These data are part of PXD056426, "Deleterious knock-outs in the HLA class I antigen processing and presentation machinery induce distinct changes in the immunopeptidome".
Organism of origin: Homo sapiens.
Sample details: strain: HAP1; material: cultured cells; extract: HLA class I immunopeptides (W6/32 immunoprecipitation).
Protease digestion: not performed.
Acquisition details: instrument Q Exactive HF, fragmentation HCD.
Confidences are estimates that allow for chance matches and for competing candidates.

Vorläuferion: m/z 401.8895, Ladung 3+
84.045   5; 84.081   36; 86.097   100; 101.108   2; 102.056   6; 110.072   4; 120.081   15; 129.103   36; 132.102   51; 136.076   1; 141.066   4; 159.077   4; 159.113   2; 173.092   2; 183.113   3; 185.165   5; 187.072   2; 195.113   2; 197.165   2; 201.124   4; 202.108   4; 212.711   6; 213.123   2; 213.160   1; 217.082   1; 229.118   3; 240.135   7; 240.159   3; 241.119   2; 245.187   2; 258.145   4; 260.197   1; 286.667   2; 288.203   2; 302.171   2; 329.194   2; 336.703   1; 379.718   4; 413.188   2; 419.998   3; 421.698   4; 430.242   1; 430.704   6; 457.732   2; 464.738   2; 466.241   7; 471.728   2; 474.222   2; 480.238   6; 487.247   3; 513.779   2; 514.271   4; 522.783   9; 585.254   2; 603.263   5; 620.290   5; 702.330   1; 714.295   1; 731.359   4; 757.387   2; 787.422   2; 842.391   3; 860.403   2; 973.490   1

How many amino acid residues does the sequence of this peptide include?
A total of 10 residues.

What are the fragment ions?
mz,ion
132.102,y1
245.187,y2
430.242,y7^2
258.145,b2
173.092,b3^2
474.222,b4
603.263,b5
731.359,b6
860.403,b7
430.704,b7^2
480.238,b8^2
240.135,b2-H2O
241.119,b2-NH3
585.254,b5-H2O
842.391,b7-H2O
421.698,b7-H2O^2
471.728,b8-NH3^2
101.108,a1
185.165,int. VL-CO
201.124,int. EV-CO
213.160,int. VL
217.082,int. ES
229.118,int. EV
84.045,immonium E-H2O
84.081,immonium K-NH3
86.097,immonium L/I
102.056,immonium E

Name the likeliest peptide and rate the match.
- KESEEKEVLL (prob. 0.99)

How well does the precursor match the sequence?
The calculated m/z comes out at 401.8871, for an error of +6.0 ppm.

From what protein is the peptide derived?
Serine/threonine-protein phosphatase 4 regulatory subunit 3A (PPP4R3A, Q6IN85), residues 723 to 732.